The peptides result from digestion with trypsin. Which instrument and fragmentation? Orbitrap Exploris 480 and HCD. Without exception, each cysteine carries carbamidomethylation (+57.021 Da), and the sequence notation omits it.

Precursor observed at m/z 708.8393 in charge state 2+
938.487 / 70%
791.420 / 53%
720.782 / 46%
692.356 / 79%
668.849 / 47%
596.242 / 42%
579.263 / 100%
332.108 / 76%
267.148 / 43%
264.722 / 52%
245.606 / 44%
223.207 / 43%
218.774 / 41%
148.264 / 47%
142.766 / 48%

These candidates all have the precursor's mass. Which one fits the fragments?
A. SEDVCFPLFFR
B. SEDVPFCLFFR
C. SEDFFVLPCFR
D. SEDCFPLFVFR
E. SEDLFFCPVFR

Best fit: C

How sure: 90%
Assignments: 579.263 y4, 692.356 y5, 332.108 b3, 938.487 y7, 791.420 y6